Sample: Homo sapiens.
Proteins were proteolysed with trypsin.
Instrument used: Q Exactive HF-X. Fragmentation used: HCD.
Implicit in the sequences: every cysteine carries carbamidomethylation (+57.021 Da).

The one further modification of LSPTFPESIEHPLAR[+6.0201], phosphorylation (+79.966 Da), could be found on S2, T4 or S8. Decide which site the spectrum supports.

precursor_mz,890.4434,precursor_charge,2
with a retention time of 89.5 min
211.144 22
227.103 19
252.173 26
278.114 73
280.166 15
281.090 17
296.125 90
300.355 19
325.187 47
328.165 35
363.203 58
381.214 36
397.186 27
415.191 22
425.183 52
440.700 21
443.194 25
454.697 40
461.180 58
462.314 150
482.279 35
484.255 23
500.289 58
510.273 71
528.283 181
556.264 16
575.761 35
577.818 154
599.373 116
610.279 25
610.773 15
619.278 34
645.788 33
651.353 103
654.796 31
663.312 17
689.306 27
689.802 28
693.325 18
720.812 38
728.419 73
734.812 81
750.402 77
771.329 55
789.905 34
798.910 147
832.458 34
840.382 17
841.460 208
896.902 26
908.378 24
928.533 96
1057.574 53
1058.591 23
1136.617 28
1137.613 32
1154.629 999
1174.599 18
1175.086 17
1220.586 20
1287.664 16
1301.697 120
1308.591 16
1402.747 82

The observation of b2 at 281.090, y13 2+ at 750.402 and y12 at 1402.747 is consistent with S2 and inconsistent with T4. ion(s): y10 2+ at 577.818, y10 at 1154.629 and y11 at 1301.697 | fits: S2 | does not fit: S8. The modified residue is S2: LS[+79.9663]PTFPESIEHPLAR[+6.0201].

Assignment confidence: high, 99%
Assigned peaks: internal-PL 211.144 | internal-PE 227.103 | y2 252.173 | b3-H3PO4 280.166 | b2 281.090 | b4-H3PO4 381.214 | b4-H2O 461.180 | y4 462.314 | b5-H3PO4 528.283 | internal-PESIE 556.264 | y10 2+ 577.818 | y5 599.373 | y11 2+ 651.353 | internal-PESIEH 693.325 | y6 728.419 | y13 2+ 750.402 | precursor-H3PO4 2+ 841.460 | y8 928.533 | y9 1057.574 | y10-H2O 1136.617 | y10-H2O isotope 1137.613 | y10 1154.629 | y11 1301.697 | y12 1402.747